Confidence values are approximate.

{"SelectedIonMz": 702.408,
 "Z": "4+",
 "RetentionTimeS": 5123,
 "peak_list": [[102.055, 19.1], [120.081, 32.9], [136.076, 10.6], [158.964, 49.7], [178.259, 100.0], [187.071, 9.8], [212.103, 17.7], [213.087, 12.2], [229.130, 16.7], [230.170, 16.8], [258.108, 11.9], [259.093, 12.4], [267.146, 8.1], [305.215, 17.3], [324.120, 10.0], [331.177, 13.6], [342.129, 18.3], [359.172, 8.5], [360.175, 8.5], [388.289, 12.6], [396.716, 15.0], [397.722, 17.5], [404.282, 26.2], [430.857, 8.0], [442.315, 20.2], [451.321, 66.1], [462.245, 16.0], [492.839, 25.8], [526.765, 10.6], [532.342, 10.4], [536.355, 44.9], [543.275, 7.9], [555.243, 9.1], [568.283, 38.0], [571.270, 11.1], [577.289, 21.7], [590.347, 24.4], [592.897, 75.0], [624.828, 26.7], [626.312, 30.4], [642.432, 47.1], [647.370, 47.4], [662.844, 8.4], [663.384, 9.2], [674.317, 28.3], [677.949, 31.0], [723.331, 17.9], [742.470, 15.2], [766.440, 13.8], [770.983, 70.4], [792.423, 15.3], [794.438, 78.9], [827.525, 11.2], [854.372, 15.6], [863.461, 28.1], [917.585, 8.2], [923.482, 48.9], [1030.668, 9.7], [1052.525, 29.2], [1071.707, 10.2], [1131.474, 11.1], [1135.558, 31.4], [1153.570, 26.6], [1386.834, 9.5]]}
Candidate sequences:
* [+304.2071]-VGEGFEETLGEAVISTK[+304.2071]K[+304.2071], 0.50
* [+304.2071]-VGEGFEETLGEAVLSTK[+304.2071]K[+304.2071], 0.50
The I/L forms fit the peaks equally well.
Measured neutral mass: 2805.603 Da
Labelled peaks (best match): imm. E (102.055), imm. F (120.081), internal GE (187.071), internal GEA (258.108), internal EE (259.093), intact tag (305.215), b1 (404.282), y2^2 (442.315), y1 (451.321), y3^2 (492.839), y4^2 (536.355), b3 (590.347), y5^2 (592.897), y6^2 (642.432), b4 (647.370), y7^2 (677.949), y8^2 (742.470), a5 (766.440), y9^2 (770.983), b5 (794.438), y10^2 (827.525), b6 (923.482), b7 (1052.525), y4 (1071.707), b8-18 (1135.558), b8 (1153.570)

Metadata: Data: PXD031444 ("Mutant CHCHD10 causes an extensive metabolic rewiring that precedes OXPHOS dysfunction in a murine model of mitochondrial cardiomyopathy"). Taxon: Mus musculus. The sample: material: heart. The sample was digested using trypsin. Fragment spectra were generated by HCD and measured on Orbitrap Fusion Lumos.